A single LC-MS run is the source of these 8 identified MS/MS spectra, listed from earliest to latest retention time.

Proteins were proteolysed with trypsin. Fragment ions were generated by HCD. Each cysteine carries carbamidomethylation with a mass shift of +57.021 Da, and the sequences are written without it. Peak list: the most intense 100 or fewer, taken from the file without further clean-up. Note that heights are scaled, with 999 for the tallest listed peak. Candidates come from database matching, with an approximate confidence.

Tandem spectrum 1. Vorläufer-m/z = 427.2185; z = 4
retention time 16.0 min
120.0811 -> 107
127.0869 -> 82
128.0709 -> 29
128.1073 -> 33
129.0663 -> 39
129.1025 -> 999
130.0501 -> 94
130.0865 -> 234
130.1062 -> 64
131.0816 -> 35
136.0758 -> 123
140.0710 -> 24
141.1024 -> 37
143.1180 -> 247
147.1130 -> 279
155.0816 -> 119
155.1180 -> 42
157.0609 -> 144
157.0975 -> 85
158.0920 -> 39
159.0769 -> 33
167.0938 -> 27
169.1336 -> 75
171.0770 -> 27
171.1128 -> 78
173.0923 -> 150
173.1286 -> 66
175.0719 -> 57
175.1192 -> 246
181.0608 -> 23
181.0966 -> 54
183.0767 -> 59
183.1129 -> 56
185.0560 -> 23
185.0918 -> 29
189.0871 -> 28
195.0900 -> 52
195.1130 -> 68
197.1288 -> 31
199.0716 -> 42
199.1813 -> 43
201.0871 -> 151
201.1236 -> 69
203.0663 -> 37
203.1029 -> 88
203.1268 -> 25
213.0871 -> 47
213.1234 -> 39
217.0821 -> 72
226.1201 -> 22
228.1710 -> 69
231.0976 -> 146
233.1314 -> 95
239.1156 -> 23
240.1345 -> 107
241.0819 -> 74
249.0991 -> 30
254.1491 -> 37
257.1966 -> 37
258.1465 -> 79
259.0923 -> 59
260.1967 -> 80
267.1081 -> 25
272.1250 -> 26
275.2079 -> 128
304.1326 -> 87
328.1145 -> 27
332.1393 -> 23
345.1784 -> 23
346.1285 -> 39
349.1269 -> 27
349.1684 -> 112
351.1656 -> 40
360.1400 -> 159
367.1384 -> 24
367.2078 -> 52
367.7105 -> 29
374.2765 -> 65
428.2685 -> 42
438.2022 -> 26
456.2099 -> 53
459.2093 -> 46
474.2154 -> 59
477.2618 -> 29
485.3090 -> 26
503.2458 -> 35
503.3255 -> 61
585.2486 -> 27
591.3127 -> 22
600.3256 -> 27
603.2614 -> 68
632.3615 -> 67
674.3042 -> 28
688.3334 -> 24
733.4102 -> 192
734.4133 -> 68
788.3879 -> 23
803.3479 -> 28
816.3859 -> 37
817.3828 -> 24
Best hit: KESEEAEAVTEEVKK (confidence 0.99)
Mods: none
Matched intensity: 43%
Bonds covered: 12 of 14
Peak labels:
y1-H2O 129.10
y1-NH3 130.09
y1-H2O iso1 130.11
y1 147.11
b3²⁺ 173.09
b2-H2O 240.13
y2-H2O 257.20
b2 258.15
internal AEA 272.13
y2 275.21
b3 345.18
internal TEE 360.14
y6²⁺ 367.21
y6²⁺ iso1 367.71
y3 374.28
b4-H2O 456.21
internal VTEE 459.21
b4 474.22
y4-H2O 485.31
y4 503.33
b5-H2O 585.25
b5 603.26
y5 632.36
b6 674.30
y6 733.41
y6 iso1 734.41
b7 803.35

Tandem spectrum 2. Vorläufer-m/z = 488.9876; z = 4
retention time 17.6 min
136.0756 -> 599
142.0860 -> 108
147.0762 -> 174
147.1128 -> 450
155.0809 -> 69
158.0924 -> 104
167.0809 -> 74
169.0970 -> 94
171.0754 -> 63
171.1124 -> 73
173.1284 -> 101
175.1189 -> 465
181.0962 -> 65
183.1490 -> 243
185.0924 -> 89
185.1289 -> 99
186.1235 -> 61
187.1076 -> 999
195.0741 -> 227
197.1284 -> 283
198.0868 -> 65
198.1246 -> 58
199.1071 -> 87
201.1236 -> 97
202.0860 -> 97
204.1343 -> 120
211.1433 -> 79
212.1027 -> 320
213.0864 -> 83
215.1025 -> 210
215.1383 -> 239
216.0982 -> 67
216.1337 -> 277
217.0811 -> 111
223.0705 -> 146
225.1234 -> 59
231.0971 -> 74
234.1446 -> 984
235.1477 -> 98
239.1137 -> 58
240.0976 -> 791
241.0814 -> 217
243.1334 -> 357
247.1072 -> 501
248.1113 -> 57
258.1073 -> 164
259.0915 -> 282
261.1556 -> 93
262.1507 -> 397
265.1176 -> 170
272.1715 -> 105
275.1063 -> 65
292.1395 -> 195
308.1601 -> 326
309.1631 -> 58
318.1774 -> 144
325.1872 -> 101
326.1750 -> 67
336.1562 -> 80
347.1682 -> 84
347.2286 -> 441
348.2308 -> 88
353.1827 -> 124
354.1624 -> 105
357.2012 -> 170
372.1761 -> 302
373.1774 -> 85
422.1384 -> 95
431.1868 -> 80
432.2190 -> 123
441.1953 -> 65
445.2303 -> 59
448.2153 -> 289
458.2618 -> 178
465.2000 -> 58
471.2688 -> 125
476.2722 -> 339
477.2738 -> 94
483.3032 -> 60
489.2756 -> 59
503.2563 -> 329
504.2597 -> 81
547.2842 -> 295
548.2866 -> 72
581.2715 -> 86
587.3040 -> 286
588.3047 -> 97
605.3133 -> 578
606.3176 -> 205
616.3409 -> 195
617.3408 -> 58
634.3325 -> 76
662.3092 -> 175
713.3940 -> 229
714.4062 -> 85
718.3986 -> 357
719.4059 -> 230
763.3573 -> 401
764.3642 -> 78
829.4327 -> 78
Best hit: EYM(+15.99)TGPTHGIHPLANGGGK (confidence 0.99)
Mods: oxidation on M3
Matched intensity: 21%
Bonds covered: 8 of 18
Peak labels:
Imm-Y 136.08
y1 147.11
y2-H2O 186.12
y2-NH3 187.11
y2 204.13
y3 261.16
a2 265.12
y4 318.18
y8²⁺ 357.20
b3-H2O 422.14
y5 432.22
internal HGIH 445.23
y6 503.26
y6 iso1 504.26
y7 616.34
y7 iso1 617.34
y8 713.39

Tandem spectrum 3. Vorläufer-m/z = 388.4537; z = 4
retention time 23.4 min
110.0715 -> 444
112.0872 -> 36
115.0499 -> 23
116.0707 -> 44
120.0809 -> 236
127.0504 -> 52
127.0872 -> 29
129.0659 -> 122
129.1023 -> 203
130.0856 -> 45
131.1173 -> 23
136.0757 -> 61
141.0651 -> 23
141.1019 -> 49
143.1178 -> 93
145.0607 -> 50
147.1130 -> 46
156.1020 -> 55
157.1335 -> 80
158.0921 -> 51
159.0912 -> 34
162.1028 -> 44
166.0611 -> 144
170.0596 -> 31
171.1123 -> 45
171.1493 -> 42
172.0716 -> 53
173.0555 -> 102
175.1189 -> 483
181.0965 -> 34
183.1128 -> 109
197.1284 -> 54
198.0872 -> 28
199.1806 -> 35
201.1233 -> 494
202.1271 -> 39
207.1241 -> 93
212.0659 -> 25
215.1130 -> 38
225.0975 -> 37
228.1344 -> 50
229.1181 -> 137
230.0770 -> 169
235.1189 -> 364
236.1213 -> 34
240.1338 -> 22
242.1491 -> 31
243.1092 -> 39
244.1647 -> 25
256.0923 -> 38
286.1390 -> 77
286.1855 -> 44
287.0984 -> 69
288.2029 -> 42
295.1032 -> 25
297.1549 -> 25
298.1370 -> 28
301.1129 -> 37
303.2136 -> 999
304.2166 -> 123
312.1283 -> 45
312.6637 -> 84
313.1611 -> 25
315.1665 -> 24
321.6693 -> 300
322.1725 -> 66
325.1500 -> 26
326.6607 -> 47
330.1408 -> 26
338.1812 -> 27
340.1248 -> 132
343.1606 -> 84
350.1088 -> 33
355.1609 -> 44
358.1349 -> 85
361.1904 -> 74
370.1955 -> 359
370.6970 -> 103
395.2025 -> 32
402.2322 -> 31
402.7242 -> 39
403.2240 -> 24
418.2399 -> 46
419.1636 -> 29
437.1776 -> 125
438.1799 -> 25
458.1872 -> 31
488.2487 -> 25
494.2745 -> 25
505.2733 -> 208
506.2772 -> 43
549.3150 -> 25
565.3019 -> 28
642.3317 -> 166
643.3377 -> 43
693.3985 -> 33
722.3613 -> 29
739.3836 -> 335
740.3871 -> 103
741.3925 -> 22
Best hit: GALDGGLDIPHSDKR (confidence 0.99)
Mods: none
Matched intensity: 71%
Bonds covered: 8 of 14
Peak labels:
Imm-H 110.07
Imm-R-NH3 112.09
internal GG 115.05
b2 129.07
internal GL-CO 143.12
internal DG-CO 145.06
y1-NH3 158.09
internal GL 171.11
internal DG 173.06
y1 175.12
internal LD-CO 201.12
internal LD-CO iso1 202.13
internal PH-CO 207.12
internal HS 225.10
internal GGL 228.13
internal LD 229.12
internal DGG 230.08
internal PH 235.12
internal PH iso1 236.12
b3 242.15
internal LDG 286.14
y2-NH3 286.19
y2 303.21
y2 iso1 304.22
y5-H2O²⁺ 312.66
y5²⁺ 321.67
y5²⁺ iso1 322.17
internal HSD 340.12
internal LDGG 343.16
y6-H2O²⁺ 361.19
y6²⁺ 370.20
y6²⁺ iso1 370.70
y3 418.24
internal PHSD 437.18
internal PHSD iso1 438.18
y4-NH3 488.25
y4 505.27
y4 iso1 506.28
y5 642.33
y5 iso1 643.34
y6-NH3 722.36
y6 739.38
y6 iso1 740.39
y6 iso2 741.39

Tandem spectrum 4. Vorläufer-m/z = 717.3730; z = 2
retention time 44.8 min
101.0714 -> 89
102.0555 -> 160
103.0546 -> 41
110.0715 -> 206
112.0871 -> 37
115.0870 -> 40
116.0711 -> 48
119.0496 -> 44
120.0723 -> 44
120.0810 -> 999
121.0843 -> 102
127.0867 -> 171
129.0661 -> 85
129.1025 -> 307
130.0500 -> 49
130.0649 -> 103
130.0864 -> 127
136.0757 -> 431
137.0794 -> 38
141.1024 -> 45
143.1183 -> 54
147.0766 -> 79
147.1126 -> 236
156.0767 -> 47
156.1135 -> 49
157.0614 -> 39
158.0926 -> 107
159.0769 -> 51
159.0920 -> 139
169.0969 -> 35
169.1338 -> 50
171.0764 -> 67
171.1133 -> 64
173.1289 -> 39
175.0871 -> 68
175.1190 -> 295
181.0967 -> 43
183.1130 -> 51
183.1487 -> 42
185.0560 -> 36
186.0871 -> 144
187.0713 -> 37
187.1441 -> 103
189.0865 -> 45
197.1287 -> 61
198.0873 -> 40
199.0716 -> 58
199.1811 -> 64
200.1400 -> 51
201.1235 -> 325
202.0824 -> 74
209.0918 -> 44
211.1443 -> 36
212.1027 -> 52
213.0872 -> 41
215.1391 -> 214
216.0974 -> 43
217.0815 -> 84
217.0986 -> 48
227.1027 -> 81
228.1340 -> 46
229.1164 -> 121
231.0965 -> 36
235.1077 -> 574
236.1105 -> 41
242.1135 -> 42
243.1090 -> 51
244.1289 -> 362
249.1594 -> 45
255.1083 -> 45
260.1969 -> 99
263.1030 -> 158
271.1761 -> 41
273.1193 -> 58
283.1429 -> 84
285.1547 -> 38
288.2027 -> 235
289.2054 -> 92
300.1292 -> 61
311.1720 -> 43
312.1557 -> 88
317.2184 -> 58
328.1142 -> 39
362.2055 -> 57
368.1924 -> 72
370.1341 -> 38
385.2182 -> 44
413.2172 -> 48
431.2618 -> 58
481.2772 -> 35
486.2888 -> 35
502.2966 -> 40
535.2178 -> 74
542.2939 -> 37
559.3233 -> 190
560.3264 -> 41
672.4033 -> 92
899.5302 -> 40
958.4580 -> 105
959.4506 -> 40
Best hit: DFSNANLIGANGLK (confidence 0.99)
Mods: none
Matched intensity: 36%
Bonds covered: 9 of 13
Peak labels:
Imm-F 120.08
Imm-F iso1 121.08
y1-H2O 129.10
y1-NH3 130.09
y1 147.11
a2 235.11
a2 iso1 236.11
internal GAN 243.11
internal SNA-H2O 255.11
y2 260.20
b2 263.10
internal SNA 273.12
internal NGL 285.15
internal NAN 300.13
y3 317.22
internal NANL 413.22
y4 431.26
y5 502.30
b5 535.22
y6-NH3 542.29
y6 559.32
y6 iso1 560.33
y7 672.40
y9 899.53

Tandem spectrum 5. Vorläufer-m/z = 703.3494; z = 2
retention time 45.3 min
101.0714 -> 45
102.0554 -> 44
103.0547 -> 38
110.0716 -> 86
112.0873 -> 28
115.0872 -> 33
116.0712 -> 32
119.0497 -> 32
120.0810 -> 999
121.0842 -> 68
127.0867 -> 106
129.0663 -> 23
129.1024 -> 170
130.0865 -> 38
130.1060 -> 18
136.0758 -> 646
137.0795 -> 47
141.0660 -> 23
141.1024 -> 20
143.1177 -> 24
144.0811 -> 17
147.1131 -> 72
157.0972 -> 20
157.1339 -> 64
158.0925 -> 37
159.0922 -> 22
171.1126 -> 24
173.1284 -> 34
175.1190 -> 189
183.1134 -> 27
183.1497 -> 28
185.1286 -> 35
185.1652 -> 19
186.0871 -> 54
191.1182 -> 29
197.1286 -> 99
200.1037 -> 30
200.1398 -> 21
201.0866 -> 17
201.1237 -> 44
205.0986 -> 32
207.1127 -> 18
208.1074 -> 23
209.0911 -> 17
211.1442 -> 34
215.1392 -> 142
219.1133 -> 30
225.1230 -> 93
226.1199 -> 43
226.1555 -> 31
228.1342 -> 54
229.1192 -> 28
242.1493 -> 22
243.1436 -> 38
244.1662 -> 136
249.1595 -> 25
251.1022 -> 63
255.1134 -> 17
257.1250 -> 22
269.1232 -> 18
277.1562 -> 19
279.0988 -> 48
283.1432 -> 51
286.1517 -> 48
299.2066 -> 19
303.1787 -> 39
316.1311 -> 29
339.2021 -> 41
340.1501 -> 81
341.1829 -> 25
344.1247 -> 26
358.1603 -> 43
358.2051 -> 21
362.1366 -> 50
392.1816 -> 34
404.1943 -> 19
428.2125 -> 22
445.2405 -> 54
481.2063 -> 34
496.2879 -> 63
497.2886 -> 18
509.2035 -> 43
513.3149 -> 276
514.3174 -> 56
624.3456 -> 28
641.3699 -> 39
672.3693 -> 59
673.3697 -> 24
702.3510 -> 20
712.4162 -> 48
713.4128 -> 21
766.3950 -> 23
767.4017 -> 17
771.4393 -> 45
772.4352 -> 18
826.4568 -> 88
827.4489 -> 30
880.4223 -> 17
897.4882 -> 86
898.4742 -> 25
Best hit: (-17.03)-QSYFANAQPLQR (confidence 0.99)
Mods: cyclisation to pyroglutamate on the N-terminus
Matched intensity: 57%
Bonds covered: 8 of 11
Peak labels:
Imm-Q 101.07
Imm-R-NH3 112.09
Imm-F 120.08
Imm-F iso1 121.08
Imm-Y 136.08
Imm-Y iso1 137.08
y1-NH3 158.09
y1 175.12
internal PL-CO 183.15
internal AN 186.09
internal FA-CO 191.12
internal AQ 200.10
internal PL 211.14
internal FA 219.11
internal QP 226.12
internal LQ 242.15
internal SY 251.10
internal ANA 257.13
y2-NH3 286.15
y2 303.18
internal QPL 339.20
b3-H2O 344.12
b3 362.14
internal FANA 404.19
a4 481.21
y4-NH3 496.29
y4-NH3 iso1 497.29
b4 509.20
y4 513.31
y4 iso1 514.32
y5-NH3 624.35
y5 641.37
y6 712.42
y7 826.46
y8 897.49
Looks chimeric with: ELDYLVGAVSNPK (2+, m/z 702.87): y1 147.11, y2 244.17, b3 358.16, y4 445.24, y7 672.37, y8 771.44

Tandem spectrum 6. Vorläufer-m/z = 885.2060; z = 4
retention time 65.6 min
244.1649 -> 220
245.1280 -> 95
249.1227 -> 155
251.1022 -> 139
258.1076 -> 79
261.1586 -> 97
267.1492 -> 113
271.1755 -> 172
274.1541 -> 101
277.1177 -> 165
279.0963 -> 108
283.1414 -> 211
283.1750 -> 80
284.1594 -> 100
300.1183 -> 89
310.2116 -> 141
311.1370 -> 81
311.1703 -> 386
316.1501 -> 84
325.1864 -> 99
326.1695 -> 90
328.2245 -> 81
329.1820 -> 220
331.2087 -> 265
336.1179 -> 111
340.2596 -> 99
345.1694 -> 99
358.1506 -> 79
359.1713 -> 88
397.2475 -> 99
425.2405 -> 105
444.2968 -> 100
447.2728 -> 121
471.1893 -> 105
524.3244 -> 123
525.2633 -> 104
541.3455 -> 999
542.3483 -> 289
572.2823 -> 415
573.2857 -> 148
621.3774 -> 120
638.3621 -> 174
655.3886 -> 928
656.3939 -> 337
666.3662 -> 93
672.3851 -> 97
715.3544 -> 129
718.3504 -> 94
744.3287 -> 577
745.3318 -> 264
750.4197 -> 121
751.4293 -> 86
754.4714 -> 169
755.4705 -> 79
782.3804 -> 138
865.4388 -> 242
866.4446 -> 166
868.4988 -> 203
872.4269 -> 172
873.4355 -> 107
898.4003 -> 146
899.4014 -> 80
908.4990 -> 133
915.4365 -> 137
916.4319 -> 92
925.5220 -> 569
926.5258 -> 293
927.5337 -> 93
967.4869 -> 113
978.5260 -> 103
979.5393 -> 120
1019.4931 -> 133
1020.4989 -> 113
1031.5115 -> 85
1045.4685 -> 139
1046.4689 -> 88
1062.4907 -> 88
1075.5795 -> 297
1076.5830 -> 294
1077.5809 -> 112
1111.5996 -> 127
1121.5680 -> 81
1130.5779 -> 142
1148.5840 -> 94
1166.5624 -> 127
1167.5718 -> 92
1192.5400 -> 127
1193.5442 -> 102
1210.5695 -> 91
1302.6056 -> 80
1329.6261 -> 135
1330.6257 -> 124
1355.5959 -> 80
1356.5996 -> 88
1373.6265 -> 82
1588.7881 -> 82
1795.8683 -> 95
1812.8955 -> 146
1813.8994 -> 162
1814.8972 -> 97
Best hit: ILLTSTSEVYGDPLVHPQPESYWGNVNPIGVR (confidence 0.90)
Mods: none
Matched intensity: 44%
Bonds covered: 10 of 31
Peak labels:
y5²⁺ 271.18
internal PLV 310.21
internal VNP 311.17
internal SEV 316.15
internal NPI 325.19
internal DPL 326.17
internal LLT 328.22
y3 331.21
internal YGD 336.12
b3 340.26
internal WGN 358.15
internal DPLV 425.24
y4 444.30
internal PLVH 447.27
y5-NH3 524.32
y5 541.35
y5 iso1 542.35
y6-NH3 638.36
y6 655.39
y6 iso1 656.39
internal PLVHPQ 672.39
y23³⁺ 865.44
y8 868.50
y9-NH3 908.50
y9 925.52
y9 iso1 926.53
y9 iso2 927.53
y10 1111.60
y20-NH3²⁺ 1121.57
y16-NH3 1795.87
y16 1812.90
y16 iso1 1813.90
y16 iso2 1814.90

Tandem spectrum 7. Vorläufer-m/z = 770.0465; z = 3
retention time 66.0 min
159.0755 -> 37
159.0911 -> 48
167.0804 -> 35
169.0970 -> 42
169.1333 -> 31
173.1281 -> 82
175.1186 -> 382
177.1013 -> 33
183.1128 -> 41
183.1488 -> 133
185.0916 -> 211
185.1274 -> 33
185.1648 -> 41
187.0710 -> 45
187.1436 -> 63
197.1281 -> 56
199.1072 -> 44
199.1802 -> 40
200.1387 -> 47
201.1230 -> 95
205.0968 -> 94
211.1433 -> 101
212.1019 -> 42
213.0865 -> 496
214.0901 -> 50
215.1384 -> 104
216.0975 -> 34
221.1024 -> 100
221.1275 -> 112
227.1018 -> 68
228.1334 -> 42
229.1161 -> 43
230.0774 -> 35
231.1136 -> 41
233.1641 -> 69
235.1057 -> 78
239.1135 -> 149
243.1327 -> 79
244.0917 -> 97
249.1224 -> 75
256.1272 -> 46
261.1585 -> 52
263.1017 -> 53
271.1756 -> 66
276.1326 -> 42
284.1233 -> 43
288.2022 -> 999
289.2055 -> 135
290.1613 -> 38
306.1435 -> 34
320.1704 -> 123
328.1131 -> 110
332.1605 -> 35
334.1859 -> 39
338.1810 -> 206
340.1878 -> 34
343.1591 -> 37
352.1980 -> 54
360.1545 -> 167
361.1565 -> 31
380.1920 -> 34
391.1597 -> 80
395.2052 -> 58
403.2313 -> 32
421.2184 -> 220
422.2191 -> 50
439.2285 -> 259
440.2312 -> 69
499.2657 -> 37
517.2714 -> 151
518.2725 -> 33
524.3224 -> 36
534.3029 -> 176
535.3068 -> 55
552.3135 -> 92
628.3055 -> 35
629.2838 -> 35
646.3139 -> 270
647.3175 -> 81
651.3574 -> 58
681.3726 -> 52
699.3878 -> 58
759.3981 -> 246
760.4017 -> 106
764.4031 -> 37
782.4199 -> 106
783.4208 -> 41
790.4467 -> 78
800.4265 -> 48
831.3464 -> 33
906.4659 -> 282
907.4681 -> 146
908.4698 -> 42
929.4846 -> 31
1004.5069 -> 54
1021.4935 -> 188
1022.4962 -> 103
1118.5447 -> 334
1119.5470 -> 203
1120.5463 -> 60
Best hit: SIHTIFTFGADPDFLENDIR (confidence 0.99)
Mods: none
Matched intensity: 87%
Bonds covered: 15 of 19
Peak labels:
internal AD-CO 159.08
a2 173.13
y1 175.12
internal FG-CO 177.10
b2-H2O 183.11
internal DP-CO 185.09
internal AD 187.07
internal TI-CO 187.14
internal TI-H2O 197.13
b2 201.12
internal FG 205.10
internal DP 213.09
internal DP iso1 214.09
internal TI 215.14
internal EN-CO 216.10
internal HT-H2O 221.10
internal FT-CO 221.13
internal DI 229.12
internal ND 230.08
internal FT-H2O 231.11
internal IF-CO 233.16
internal DF-CO 235.11
internal HT 239.11
internal LE 243.13
internal EN 244.09
internal FT 249.12
internal IF 261.16
internal DF 263.10
y2-NH3 271.18
internal FGA 276.13
internal ADP 284.12
y2 288.20
y2 iso1 289.21
internal TFG 306.14
b3-H2O 320.17
internal DPD 328.11
internal IHT-H2O 334.19
b3 338.18
internal NDI 343.16
internal IHT 352.20
internal PDF 360.15
internal PDF iso1 361.16
internal FGAD 391.16
y3 403.23
b4-H2O 421.22
b4-H2O iso1 422.22
b4 439.23
b4 iso1 440.23
y4-H2O 499.27
y4 517.27
y4 iso1 518.27
b5-H2O 534.30
b5-H2O iso1 535.31
b5 552.31
y5-H2O 628.31
y5-NH3 629.28
y5 646.31
y5 iso1 647.32
b6-H2O 681.37
b6 699.39
y6 759.40
y6 iso1 760.40
b7-H2O 782.42
b7-H2O iso1 783.42
b7 800.43
y7 906.47
y7 iso1 907.47
y7 iso2 908.47
b8-H2O 929.48
y8 1021.49
y8 iso1 1022.50
y9 1118.54
y9 iso1 1119.55
y9 iso2 1120.55

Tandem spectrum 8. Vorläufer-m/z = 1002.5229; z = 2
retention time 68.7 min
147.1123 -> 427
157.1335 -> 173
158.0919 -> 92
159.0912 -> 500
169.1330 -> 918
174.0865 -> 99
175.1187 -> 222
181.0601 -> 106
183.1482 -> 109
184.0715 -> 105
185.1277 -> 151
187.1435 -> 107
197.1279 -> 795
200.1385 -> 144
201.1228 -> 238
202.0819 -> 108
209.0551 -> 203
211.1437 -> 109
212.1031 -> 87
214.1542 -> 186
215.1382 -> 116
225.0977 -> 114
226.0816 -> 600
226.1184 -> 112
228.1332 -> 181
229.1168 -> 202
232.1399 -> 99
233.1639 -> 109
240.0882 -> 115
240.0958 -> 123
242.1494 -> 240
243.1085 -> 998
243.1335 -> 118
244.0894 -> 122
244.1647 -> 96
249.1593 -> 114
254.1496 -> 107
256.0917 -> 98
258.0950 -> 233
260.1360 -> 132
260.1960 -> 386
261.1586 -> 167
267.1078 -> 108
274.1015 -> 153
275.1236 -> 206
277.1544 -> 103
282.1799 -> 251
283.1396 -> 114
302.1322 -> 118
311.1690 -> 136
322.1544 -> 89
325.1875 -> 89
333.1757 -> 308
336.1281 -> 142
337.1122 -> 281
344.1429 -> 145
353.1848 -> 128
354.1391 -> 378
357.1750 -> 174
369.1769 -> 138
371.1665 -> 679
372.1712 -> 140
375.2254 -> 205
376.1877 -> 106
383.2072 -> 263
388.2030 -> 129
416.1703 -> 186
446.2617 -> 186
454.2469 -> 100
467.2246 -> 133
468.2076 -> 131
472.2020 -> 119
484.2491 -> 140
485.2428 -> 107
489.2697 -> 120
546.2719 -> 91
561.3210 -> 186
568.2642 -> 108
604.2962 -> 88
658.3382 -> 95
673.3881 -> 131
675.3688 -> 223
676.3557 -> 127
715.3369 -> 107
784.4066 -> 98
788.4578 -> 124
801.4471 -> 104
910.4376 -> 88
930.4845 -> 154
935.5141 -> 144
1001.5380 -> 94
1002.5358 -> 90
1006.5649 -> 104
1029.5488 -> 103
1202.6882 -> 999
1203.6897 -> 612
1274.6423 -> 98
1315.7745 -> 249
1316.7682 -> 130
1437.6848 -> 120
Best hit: ALPVWYNMVEQNLIGEK (confidence 0.90)
Mods: none
Matched intensity: 15%
Bonds covered: 11 of 16
Peak labels:
y1 147.11
a2 157.13
Imm-W 159.09
b2 185.13
b3 282.18
y3 333.18
y4 446.26
y6 673.39
y7-NH3 784.41
y7 801.45
y15²⁺ 910.44
y8 930.48
y9 1029.55
y11 1274.64
y12 1437.68